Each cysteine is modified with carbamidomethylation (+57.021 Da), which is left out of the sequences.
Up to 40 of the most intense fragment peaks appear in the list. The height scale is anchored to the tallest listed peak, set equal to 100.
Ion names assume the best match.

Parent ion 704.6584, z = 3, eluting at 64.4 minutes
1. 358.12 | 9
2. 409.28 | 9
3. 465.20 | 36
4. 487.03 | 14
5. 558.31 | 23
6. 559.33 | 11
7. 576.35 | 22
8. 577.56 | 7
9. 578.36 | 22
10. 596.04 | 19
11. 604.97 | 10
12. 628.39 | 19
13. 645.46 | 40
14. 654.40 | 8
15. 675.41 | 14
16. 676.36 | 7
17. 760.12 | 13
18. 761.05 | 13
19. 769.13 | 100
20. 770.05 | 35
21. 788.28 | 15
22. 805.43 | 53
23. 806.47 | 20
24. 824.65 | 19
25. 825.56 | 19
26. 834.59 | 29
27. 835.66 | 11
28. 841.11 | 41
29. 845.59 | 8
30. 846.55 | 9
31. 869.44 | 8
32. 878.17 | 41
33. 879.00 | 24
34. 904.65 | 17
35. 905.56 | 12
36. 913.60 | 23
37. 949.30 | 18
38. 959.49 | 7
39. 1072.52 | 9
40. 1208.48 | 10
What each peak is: 769.13 y14(2+); 805.43 y7; 878.17 y16(2+); 645.46 b14-H2O(2+); 465.20 y4; 834.59 y15(2+); 913.60 y17(2+); 558.31 b7-H2O; 576.35 b7; 578.36 y5; 806.47 y7 13C; 825.56 y15-H2O(2+); 596.04 b13-H2O(2+); 824.65 b17(2+); 949.30 y18(2+); 904.65 y8 or y17-H2O(2+); 675.41 y6-NH3; 760.12 y14-H2O(2+); 559.33 b7-H2O 13C; 604.97 b13(2+); 1208.48 b13; 358.12 b5; 654.40 b14(2+); 676.36 y6-NH3 13C
Top candidate: SGAAASMPGMMDTVLNLGM(ox)NK, probability 0.90
Mods: oxidation on M19 | Molecular formula: C85H146N24O30S4 | Theoretical neutral mass: 2110.9520 Da | Precursor mass error: +0.7 ppm | Share of listed intensity explained: 71% | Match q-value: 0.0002 | Protein match: pyruvate, phosphate dikinase (TCDM_00696, V5BBD4) | Position in protein: 98-118 | Species: Trypanosoma cruzi | Measured neutral mass: 2110.953 Da

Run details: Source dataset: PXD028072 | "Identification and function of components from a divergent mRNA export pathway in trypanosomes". The material is from Trypanosoma cruzi Dm28c. Conditions of this sample: strain: Dm28c; genotype: wild type. enzyme=trypsin. The peptides were measured on LTQ Orbitrap XL ETD. Fragments were measured at unit resolution, so match them within 0.5 m/z.